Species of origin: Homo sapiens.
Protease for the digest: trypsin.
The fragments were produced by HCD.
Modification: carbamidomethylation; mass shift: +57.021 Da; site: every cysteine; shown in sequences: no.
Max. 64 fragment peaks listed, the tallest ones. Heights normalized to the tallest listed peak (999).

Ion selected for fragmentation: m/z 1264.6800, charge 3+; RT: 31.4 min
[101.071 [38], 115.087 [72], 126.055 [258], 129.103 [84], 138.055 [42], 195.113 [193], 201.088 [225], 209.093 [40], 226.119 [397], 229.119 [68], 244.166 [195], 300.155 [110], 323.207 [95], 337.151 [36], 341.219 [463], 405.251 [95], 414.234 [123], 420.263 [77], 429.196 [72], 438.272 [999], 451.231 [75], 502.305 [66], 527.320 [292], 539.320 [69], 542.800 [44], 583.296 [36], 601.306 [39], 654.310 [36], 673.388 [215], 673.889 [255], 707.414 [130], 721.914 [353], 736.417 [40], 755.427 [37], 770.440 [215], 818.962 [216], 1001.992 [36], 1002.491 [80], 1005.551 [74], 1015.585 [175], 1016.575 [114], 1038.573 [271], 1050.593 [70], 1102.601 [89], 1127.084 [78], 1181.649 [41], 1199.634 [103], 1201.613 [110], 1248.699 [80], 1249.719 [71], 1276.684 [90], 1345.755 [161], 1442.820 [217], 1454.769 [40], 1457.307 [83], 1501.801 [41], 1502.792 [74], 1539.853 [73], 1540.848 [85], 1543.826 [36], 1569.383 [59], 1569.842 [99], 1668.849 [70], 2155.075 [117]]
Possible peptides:
1. AEVEPQPQPEPTPVREEIKPPPPPLPPHPATPPPK selected as M+1, 0.90
Modified residues: none | Elemental formula: C175H272N44O50 | Monoisotopic mass: 3790.0094 Da | Explained intensity: 70% | Protein: Glyceraldehyde-3-phosphate dehydrogenase, testis-specific (GAPDHS, O14556) | Location: 34-68 | Precursor neutral mass: 3791.018 Da (M+1 peak) | Order taken from the database: A1-E2, P5-Q6, P7-K19, P24-L25, P26-H28, P29-A30, P34-K35
Identified fragments:
  438.272 y4
  341.219 y3
  226.119 PQ internal
  721.914 y14²⁺
  1038.573 y10
  673.889 y13²⁺+i
  201.088 b2
  1442.820 y14
  818.962 y16²⁺
  770.440 y15²⁺
  673.388 y13²⁺
  244.166 y2
  195.113 PP internal
  1345.755 y13
  707.414 y7
  2155.075 b19
  300.155 b3
  405.251 PPPL internal
  323.207 y3-H2O
  1540.848 y15+i
  129.103 y1-H2O
  1248.699 y12
  420.263 y4-H2O
  451.231 PQPQ internal
  1539.853 y15
  429.196 b4
  1668.849 b31-NH3²⁺
  539.320 y5
  229.119 EV internal
  502.305 PPPPL internal
  1569.383 y29²⁺
  601.306 PPHPAT internal
  101.071 imm(Q)
  654.310 b6